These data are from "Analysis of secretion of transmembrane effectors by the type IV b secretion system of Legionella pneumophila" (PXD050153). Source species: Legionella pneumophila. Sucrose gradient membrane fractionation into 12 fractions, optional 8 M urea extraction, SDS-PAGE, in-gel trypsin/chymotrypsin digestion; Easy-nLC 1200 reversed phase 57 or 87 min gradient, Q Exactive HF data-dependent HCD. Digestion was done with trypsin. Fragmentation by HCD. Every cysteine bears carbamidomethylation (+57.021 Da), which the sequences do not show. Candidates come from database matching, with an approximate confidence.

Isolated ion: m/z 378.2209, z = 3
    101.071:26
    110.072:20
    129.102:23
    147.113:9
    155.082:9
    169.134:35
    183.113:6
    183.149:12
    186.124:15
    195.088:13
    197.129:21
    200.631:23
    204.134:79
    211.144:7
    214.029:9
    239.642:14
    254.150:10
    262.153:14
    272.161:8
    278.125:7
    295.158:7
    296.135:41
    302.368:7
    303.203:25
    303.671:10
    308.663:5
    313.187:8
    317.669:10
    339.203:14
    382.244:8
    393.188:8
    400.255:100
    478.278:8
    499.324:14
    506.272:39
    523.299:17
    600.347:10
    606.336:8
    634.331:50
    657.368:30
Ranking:
* TGHPIQVPVGK [0.99]
Modified residues: none; Formula: C51H85N15O14; Matched intensity: 81%; Source protein: ATP synthase subunit beta (atpD, Q5ZRA1); Species: Legionella pneumophila; Termini: one end was not made by the enzyme; Order not fixed by the main ion series: T1-H3
Ion assignments:
147.113 y1 +K
204.134 y2 +G
303.203 y3 +V
400.255 y4 +P
200.631 y4++
499.324 y5 +V
296.135 b3 +TGH
393.188 b4 +P
506.272 b5 +I
634.331 b6 +Q
317.669 b6++
129.102 y1-H2O
186.124 y2-H2O
382.244 y4-H2O
278.125 b3-H2O
308.663 b6-H2O++
478.278 a5
606.336 a6
169.134 VP-CO internal
183.149 PI-CO internal
195.088 GH internal
197.129 VP internal
211.144 PI internal
254.150 PVG internal
339.203 PIQ internal
101.071 Q immonium
110.072 H immonium